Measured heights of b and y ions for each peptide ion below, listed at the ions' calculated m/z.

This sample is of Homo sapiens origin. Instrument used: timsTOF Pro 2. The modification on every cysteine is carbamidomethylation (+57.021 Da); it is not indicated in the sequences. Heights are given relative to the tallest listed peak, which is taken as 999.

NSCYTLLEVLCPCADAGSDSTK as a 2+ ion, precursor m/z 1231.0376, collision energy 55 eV
productMz=851.374, i=999, ion=y(9)
productMz=1480.641, i=802, ion=y(14)
productMz=362.113, i=725, ion=b(3)
productMz=1108.458, i=640, ion=y(11)
productMz=525.176, i=619, ion=b(4)
productMz=1610.701, i=612, ion=b(13)
productMz=780.337, i=584, ion=y(8)
productMz=626.224, i=549, ion=b(5)
productMz=594.273, i=528, ion=y(6)
productMz=981.435, i=492, ion=b(8)
productMz=665.310, i=464, ion=y(7)
productMz=1353.618, i=457, ion=b(11)
productMz=1268.488, i=429, ion=y(12)
productMz=852.392, i=401, ion=b(7)
productMz=1381.572, i=394, ion=y(13)
productMz=1080.503, i=324, ion=b(9)
productMz=739.308, i=281, ion=b(6)
productMz=450.219, i=204, ion=y(4)
productMz=1193.587, i=162, ion=b(10)

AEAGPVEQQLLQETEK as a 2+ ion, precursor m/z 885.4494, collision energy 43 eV
productMz=860.472, i=999, ion=y(7)
productMz=377.203, i=688, ion=y(3)
productMz=506.246, i=635, ion=y(4)
productMz=634.304, i=558, ion=y(5)
productMz=1116.589, i=517, ion=y(9)
productMz=988.531, i=494, ion=y(8)
productMz=654.309, i=488, ion=b(7)
productMz=525.267, i=435, ion=b(6)
productMz=1245.632, i=435, ion=y(10)
productMz=910.427, i=306, ion=b(9)
productMz=747.388, i=247, ion=y(6)
productMz=1136.595, i=53, ion=b(11)

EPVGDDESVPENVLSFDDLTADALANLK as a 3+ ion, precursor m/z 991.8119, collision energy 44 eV
productMz=815.462, i=999, ion=y(8)
productMz=916.510, i=756, ion=y(9)
productMz=928.389, i=616, ion=b(9)
productMz=445.277, i=543, ion=y(4)
productMz=1029.594, i=513, ion=y(10)
productMz=1268.528, i=502, ion=b(12)
productMz=747.378, i=435, ion=y(14)²⁺
productMz=374.240, i=424, ion=y(3)
productMz=1406.716, i=378, ion=y(13)
productMz=703.862, i=357, ion=y(13)²⁺
productMz=558.361, i=347, ion=y(5)
productMz=1367.596, i=326, ion=b(13)
productMz=1259.648, i=300, ion=y(12)
productMz=1144.621, i=238, ion=y(11)
productMz=744.425, i=212, ion=y(7)
productMz=1480.680, i=98, ion=b(14)
productMz=829.321, i=93, ion=b(8)

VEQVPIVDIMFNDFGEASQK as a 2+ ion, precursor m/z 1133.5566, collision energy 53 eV
productMz=456.245, i=999, ion=b(4)
productMz=357.177, i=523, ion=b(3)
productMz=562.283, i=511, ion=y(5)
productMz=362.203, i=505, ion=y(3)
productMz=766.373, i=347, ion=y(7)
productMz=1273.552, i=300, ion=y(11)
productMz=993.562, i=282, ion=b(9)
productMz=1386.636, i=129, ion=y(12)

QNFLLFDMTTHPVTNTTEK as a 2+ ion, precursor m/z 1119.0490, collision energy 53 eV
productMz=503.261, i=999, ion=b(4)
productMz=616.345, i=476, ion=b(5)
productMz=390.177, i=456, ion=b(3)
productMz=889.463, i=288, ion=y(8)
productMz=1110.529, i=279, ion=b(9)
productMz=693.341, i=269, ion=y(6)
productMz=1474.684, i=245, ion=y(13)
productMz=878.441, i=221, ion=b(7)
productMz=1026.521, i=43, ion=y(9)

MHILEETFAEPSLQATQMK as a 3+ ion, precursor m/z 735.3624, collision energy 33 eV
productMz=502.266, i=999, ion=y(9)²⁺
productMz=855.406, i=471, ion=y(15)²⁺
productMz=1003.524, i=467, ion=y(9)
productMz=649.808, i=462, ion=b(11)²⁺
productMz=566.787, i=406, ion=y(10)²⁺
productMz=269.107, i=401, ion=b(2)
productMz=854.408, i=397, ion=b(7)
productMz=1132.567, i=397, ion=y(10)
productMz=906.471, i=262, ion=y(8)
productMz=1001.476, i=209, ion=b(8)
productMz=1203.604, i=126, ion=y(11)
productMz=578.297, i=39, ion=y(5)

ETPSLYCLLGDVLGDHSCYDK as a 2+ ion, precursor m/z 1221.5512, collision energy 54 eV
productMz=672.266, i=999, ion=y(5)
productMz=1365.574, i=985, ion=y(12)
productMz=528.266, i=776, ion=b(5)
productMz=1478.658, i=668, ion=y(13)
productMz=924.352, i=554, ion=y(7)
productMz=964.444, i=489, ion=b(8)
productMz=981.373, i=474, ion=y(8)
productMz=809.325, i=460, ion=y(6)
productMz=691.330, i=410, ion=b(6)
productMz=1094.457, i=352, ion=y(9)
productMz=1077.529, i=323, ion=b(9)

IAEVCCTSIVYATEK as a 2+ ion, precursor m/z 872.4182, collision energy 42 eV
productMz=710.372, i=999, ion=y(6)
productMz=377.203, i=591, ion=y(3)
productMz=413.239, i=508, ion=b(4)
productMz=823.456, i=486, ion=y(7)
productMz=1171.566, i=475, ion=y(10)
productMz=910.488, i=441, ion=y(8)
productMz=573.270, i=414, ion=b(5)
productMz=314.171, i=403, ion=b(3)
productMz=611.304, i=397, ion=y(5)
productMz=1011.536, i=386, ion=y(9)
productMz=1331.597, i=348, ion=y(11)
productMz=1430.665, i=326, ion=y(12)
productMz=733.301, i=55, ion=b(6)

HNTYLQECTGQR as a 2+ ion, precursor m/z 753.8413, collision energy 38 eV
productMz=757.363, i=999, ion=b(6)
productMz=878.378, i=947, ion=y(7)
productMz=991.463, i=880, ion=y(8)
productMz=252.109, i=761, ion=b(2)
productMz=516.220, i=720, ion=b(4)
productMz=629.304, i=713, ion=b(5)
productMz=1255.574, i=568, ion=y(10)
productMz=360.199, i=513, ion=y(3)
productMz=1369.616, i=420, ion=y(11)
productMz=621.277, i=405, ion=y(5)
productMz=750.320, i=375, ion=y(6)
productMz=353.157, i=293, ion=b(3)
productMz=1154.526, i=293, ion=y(9)
productMz=461.247, i=249, ion=y(4)
productMz=1147.484, i=219, ion=b(9)
productMz=886.405, i=197, ion=b(7)
productMz=1046.436, i=186, ion=b(8)
productMz=1204.505, i=48, ion=b(10)

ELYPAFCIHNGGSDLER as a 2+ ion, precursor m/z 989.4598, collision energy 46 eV
productMz=984.449, i=999, ion=y(9)
productMz=619.305, i=989, ion=y(5)
productMz=1097.533, i=938, ion=y(10)
productMz=847.390, i=897, ion=y(8)
productMz=676.326, i=887, ion=y(6)
productMz=1404.632, i=877, ion=y(12)
productMz=733.348, i=785, ion=y(7)
productMz=1257.564, i=744, ion=y(11)
productMz=1359.615, i=642, ion=b(12)
productMz=417.246, i=520, ion=y(3)

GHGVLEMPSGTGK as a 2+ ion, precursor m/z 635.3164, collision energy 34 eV
productMz=593.304, i=999, ion=b(6)
productMz=464.262, i=644, ion=b(5)
productMz=546.288, i=553, ion=y(6)
productMz=362.203, i=537, ion=y(4)
productMz=677.329, i=537, ion=y(7)
productMz=1018.524, i=483, ion=y(10)
productMz=806.371, i=457, ion=y(8)
productMz=724.345, i=424, ion=b(7)
productMz=449.235, i=408, ion=y(5)
productMz=1066.499, i=344, ion=b(11)
productMz=919.455, i=263, ion=y(9)
productMz=1075.545, i=215, ion=y(11)

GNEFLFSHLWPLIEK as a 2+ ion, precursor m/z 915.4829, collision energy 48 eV
productMz=599.376, i=999, ion=y(5)
productMz=1045.510, i=743, ion=b(9)
productMz=785.456, i=686, ion=y(6)
productMz=301.114, i=648, ion=b(3)
productMz=389.239, i=458, ion=y(3)
productMz=708.335, i=417, ion=b(6)
productMz=502.324, i=389, ion=y(4)
productMz=795.367, i=376, ion=b(7)
productMz=448.183, i=335, ion=b(4)
productMz=932.426, i=313, ion=b(8)
productMz=276.155, i=278, ion=y(2)
productMz=1231.589, i=275, ion=b(10)
productMz=898.540, i=269, ion=y(7)
productMz=561.267, i=266, ion=b(5)
productMz=1035.599, i=221, ion=y(8)
productMz=1122.631, i=187, ion=y(9)
productMz=1382.783, i=152, ion=y(11)
productMz=1269.699, i=123, ion=y(10)

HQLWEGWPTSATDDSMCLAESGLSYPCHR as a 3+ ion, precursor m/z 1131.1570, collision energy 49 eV
productMz=266.125, i=999, ion=b(2)
productMz=1276.574, i=979, ion=y(11)
productMz=1093.967, i=849, ion=b(19)²⁺
productMz=989.462, i=775, ion=y(8)
productMz=603.272, i=754, ion=y(10)²⁺
productMz=565.288, i=700, ion=b(4)
productMz=999.411, i=700, ion=y(17)²⁺
productMz=379.209, i=693, ion=b(3)
productMz=569.261, i=679, ion=y(4)
productMz=819.357, i=666, ion=y(6)
productMz=937.432, i=646, ion=b(7)
productMz=751.352, i=625, ion=b(6)
productMz=1135.532, i=605, ion=b(9)
productMz=1128.970, i=584, ion=y(20)²⁺
productMz=932.441, i=449, ion=y(7)
productMz=1076.494, i=408, ion=y(9)
productMz=1222.564, i=394, ion=b(10)
productMz=732.325, i=387, ion=y(5)
productMz=1205.537, i=380, ion=y(10)
productMz=1321.059, i=380, ion=y(23)²⁺
productMz=856.371, i=313, ion=b(15)²⁺

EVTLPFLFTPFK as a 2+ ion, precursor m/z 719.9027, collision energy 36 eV
productMz=330.166, i=999, ion=b(3)
productMz=996.555, i=978, ion=y(8)
productMz=391.234, i=765, ion=y(3)
productMz=639.350, i=659, ion=y(5)
productMz=752.434, i=659, ion=y(6)
productMz=1210.687, i=638, ion=y(10)
productMz=443.250, i=623, ion=b(4)
productMz=899.503, i=553, ion=y(7)
productMz=1109.639, i=453, ion=y(9)
productMz=800.455, i=425, ion=b(7)
productMz=492.282, i=340, ion=y(4)